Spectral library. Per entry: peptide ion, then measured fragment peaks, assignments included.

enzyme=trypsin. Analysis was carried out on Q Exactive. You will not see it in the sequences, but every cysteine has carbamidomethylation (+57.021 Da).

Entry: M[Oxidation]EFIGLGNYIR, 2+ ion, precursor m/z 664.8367
102.055|7 (Imm-E)
110.071|25
120.081|100 (Imm-F)
129.101|22
130.086|5
136.075|24 (Imm-Y)
138.054|5
143.080|4
143.118|4 (int IG-CO)
147.112|14
155.117|5
171.112|6 (int IG)
173.128|7
175.118|29 (y1)
176.676|4
185.055|5
185.091|20
185.164|7
195.076|5
197.127|5
198.085|6
201.122|6
213.087|5 (b2-CH4SO)
225.098|4
229.117|8
249.089|22 (a2)
259.073|14 (b2-H2O)
277.085|36 (b2)
286.116|6
332.161|8
335.132|6 (int GNY)
360.156|10 (b3-CH4SO)
373.166|5
424.154|33 (b3)
424.215|6
442.262|14
442.317|7
622.325|24 (y5)
718.382|6 (y6-NH3)
735.407|6 (y6)
792.433|82 (y7)
831.822|7
901.364|23
905.509|58 (y8)
1052.584|15 (y9)
1181.635|7 (y10)
1216.497|6
ID confidence: 99%

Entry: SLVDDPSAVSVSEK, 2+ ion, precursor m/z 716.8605
128.107|3
130.085|3 (y1-NH3)
147.112|6 (y1)
167.081|3 (int PS-H2O)
169.097|1 (int VS-H2O)
173.128|100 (a2)
185.092|4 (int PS)
185.164|3
187.107|5 (int VS)
201.123|57 (b2)
215.102|6 (int VD)
238.119|5 (int PSA-H2O)
255.169|1
256.128|7 (int PSA)
257.196|7
258.144|4 (y2-H2O)
276.154|3 (y2)
300.191|3 (b3)
327.201|4
330.128|8 (int VDD)
353.145|2
355.195|8 (int PSAV)
363.186|16 (y3)
385.169|1
406.206|2
413.164|1
415.216|1 (b4)
424.217|4
442.226|5 (int PSAVS)
442.397|2
462.255|5 (y4)
468.173|5
470.224|2
486.180|2
523.285|3
539.242|2
541.298|2 (int PSAVSV)
549.287|22 (y5)
557.257|2
567.243|1
585.249|6
648.353|10 (y6)
654.267|1
672.281|1
719.393|8 (y7)
723.915|1
806.421|6 (y8)
885.464|2 (y9-H2O)
903.475|55 (y9)
1018.500|6 (y10)
1133.537|11 (y11)
1232.584|5 (y12)
ID confidence: 99%

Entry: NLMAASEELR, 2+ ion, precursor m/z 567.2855
84.045|5 (Imm-E-H2O)
84.081|8
86.097|62 (Imm-L/I)
87.056|2 (a1)
88.040|5
101.071|3
102.056|4 (Imm-E)
104.053|36 (Imm-M)
110.072|8
120.081|7
129.102|10
130.086|5
136.076|7
143.118|3
147.077|3
147.113|5
155.118|7
157.134|4
169.134|2
172.116|15
175.119|14 (y1)
183.113|12
185.129|2
187.144|3
196.145|5
197.129|5
200.140|63 (a2)
201.124|3
214.155|4
215.140|3 (int EL-CO)
217.137|43 (int LM-CO)
224.140|4
226.119|4
228.135|23 (b2)
243.134|2 (int EL)
245.132|6 (int LM)
288.203|12 (y2)
315.177|3
342.149|4 (b3-NH3)
359.175|12 (b3)
376.195|3
417.246|5 (y3)
432.258|8
489.279|4
499.325|3
545.342|4
546.297|4
558.814|2
616.378|7
617.337|4
633.321|22 (y5)
704.358|40 (y6)
717.426|4
744.389|3
774.448|11
775.394|83 (y7)
780.401|16
784.493|8
871.465|3
872.451|4
889.476|48
893.486|12
906.435|100 (y8)
1029.501|11
ID confidence: 99%